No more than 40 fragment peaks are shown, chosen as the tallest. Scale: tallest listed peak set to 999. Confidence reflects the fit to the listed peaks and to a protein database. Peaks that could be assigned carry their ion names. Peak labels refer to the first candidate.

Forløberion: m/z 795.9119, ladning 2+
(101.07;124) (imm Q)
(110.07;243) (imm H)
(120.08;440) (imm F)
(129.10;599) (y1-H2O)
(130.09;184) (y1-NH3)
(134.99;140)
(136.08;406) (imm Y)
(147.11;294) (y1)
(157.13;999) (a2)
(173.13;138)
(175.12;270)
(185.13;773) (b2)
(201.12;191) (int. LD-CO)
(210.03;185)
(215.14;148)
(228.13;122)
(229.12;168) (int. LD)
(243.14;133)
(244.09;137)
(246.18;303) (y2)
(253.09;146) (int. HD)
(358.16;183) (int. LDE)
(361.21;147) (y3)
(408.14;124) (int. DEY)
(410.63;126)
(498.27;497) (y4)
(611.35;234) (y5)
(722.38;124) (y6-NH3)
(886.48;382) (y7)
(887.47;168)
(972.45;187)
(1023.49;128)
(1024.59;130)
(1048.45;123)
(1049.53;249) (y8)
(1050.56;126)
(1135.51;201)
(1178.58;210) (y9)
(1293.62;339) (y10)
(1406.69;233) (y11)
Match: AILDEYFQIHDVK
Certainty: 99%
Calculated mass: 1589.8090 Da | Mass error: +0.2 ppm | Protein: Uncharacterized protein (DPMN_123942, A0A9D4JS11) | Precursor neutral mass: 1589.809 Da

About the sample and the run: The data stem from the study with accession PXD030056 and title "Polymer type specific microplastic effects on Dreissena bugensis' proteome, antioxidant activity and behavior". Species of origin: Dreissena rostriformis bugensis. Sample details: material: digestive gland. Proteolysis was carried out with trypsin. The spectra were recorded on Q Exactive HF-X.